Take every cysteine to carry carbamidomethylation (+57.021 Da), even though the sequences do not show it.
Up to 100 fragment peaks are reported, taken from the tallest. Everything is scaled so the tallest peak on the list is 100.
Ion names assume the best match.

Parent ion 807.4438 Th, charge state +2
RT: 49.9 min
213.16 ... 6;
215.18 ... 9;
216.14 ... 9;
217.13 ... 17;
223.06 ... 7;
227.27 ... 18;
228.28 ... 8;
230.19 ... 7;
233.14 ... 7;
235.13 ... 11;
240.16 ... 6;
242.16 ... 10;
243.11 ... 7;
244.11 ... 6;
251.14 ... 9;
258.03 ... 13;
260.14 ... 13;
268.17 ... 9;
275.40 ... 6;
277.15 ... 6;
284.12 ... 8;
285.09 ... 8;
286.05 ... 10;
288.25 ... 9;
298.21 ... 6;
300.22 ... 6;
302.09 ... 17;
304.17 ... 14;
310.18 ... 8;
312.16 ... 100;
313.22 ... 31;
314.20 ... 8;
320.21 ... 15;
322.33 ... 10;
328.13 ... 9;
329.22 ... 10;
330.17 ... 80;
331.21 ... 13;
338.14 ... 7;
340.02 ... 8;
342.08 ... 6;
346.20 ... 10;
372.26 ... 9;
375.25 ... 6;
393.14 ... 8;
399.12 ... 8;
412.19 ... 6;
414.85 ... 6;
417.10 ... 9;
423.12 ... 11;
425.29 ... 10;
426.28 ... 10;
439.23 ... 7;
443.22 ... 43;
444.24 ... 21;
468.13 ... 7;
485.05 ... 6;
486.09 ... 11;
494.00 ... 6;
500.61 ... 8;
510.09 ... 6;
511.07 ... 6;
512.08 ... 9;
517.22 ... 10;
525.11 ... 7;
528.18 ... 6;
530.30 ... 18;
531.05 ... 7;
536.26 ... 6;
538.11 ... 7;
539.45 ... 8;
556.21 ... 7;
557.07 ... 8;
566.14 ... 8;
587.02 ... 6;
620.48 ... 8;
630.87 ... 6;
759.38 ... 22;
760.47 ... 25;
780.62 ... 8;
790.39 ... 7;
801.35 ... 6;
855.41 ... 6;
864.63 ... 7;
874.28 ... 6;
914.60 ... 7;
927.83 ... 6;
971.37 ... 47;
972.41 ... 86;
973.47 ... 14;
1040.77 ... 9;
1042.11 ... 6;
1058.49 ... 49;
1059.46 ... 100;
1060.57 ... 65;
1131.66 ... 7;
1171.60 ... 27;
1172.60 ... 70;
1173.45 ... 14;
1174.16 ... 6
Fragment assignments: y2 288.25 | y4 517.22 | y6 759.38 | y8 971.37 | y9 1058.49 | y10 1171.60 | b2 217.13 | b3 330.17 | b4 443.22 | b5 556.21 | b8 855.41 | b3-H2O 312.16 | b4-H2O 425.29 | a3 302.09
Shortlist:
1. DTIILSPDLEQTIR, high, 99%
PTMs: none; Chemical formula: C70H120N18O25; Intensity explained: 29%; Cleavages seen: 8 of 13; From protein: Plipastatin synthase subunit A (ppsA, P39845); Location: 224-237; Order not fixed by the main ion series: D1-T2, P7-D8, L9-E10, Q11-T12, I13-R14

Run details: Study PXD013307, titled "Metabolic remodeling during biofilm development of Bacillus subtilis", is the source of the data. Source organism: Bacillus subtilis subsp. subtilis NCIB 3610 = ATCC 6051 = DSM 10. Sample details: strain: NCIB 3610; material: pellicle biofilm cells; time: 32 h. Proteins were cut into peptides with trypsin. Frag. method: HCD. Fragment m/z values are accurate only to about 0.5.